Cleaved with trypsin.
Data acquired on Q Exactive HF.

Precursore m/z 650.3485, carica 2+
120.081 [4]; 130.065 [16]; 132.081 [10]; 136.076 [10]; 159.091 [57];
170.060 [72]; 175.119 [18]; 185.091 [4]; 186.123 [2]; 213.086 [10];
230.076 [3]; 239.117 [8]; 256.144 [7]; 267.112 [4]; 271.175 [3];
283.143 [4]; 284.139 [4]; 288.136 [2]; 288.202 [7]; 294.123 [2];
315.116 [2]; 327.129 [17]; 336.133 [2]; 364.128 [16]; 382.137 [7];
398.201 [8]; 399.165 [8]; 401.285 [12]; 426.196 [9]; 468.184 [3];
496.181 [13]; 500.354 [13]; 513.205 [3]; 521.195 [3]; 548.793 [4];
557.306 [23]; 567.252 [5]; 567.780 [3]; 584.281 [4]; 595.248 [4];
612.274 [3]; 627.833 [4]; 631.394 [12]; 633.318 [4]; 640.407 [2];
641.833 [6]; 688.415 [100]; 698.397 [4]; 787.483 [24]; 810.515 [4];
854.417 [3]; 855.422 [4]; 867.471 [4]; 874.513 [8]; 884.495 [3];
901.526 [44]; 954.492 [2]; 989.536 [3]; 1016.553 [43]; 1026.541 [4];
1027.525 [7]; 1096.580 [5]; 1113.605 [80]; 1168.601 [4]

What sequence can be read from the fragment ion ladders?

The uncharged mass of the precursor at m/z 650.3485 (2+) is 1298.682 Da.

y series, read from the C-terminus, beginning at water plus a proton (19.018):
y1 175.119: +156.101 = R
y2 288.202: +113.083 = L/I
y3 401.285: +113.083 = L/I
y4 500.354: +99.069 = V
y5 631.394: +131.040 = M
y6 688.415: +57.021 = G
y7 787.483: +99.068 = V
y8 901.526: +114.043 = N
y9 1016.553: +115.027 = D
y10 1113.605: +97.052 = P
How far from the last y ion to MH+? 186.08 = W

Here is the b series, read from the N-terminus and starting from a proton (1.007):
b2 284.139: +283.132 = a gap, perhaps P + W
b3 399.165: +115.026 = D
b4 513.205: +114.040 = N
b5 612.274: +99.069 = V

The matched peptide is WPDNVGMVIIR, calculated mass 1298.681 Da. The steps do not tell L from I, so the letters chosen there are not shown by the ladders.

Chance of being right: 99%
Matched peaks:
159.09  immonium W
175.12  y1
185.09  int(PD-CO)
213.09  int(PD)
230.08  int(DN)
256.14  a2
271.18  y2-NH3
284.14  b2
288.14  int(VGM)
288.20  y2
327.13  int(PDN)
399.17  b3
401.29  y3
426.20  int(PDNV)
496.18  b4-NH3
500.35  y4
513.21  b4
548.79  y10-NH3^2
557.31  y10^2
584.28  a5
595.25  b5-NH3
612.27  b5
631.39  y5
641.83  precursor-NH3^2
688.42  y6
787.48  y7
884.50  y8-NH3
901.53  y8
1016.55  y9
1096.58  y10-NH3
1113.61  y10